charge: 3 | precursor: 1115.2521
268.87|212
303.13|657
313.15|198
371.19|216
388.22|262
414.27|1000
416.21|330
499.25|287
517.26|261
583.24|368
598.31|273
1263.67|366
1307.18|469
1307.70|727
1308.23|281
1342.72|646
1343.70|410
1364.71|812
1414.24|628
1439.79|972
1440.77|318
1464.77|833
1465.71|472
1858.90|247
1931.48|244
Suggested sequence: STNITVDSGGFDELGGLLKPTVASQNQSLPVAK 90%
PTMs: none
Cleavages seen: 9 of 32
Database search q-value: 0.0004
Source protein: Phosphatidylinositol binding clathrin assembly protein (PICALM, F1N605)
Protein positions: 497-529
Matched peaks: 303.13: b3; 388.22: a4; 414.27: y4; 416.21: b4; 499.25: b5-H2O; 517.26: b5; 598.31: b6-H2O; 1263.67: y25++; 1307.18: y26++; 1342.72: y13; 1364.71: y27++; 1414.24: y28++; 1439.79: y14; 1464.77: y29++; 1465.71: b29++

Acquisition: The sample under study is from Bos taurus. Sample details: strain: German Holstein; material: kidney cortex and medulla; medium: total mixed ration, 15% crude protein. Protease used: trypsin. Measured on Q Exactive HF.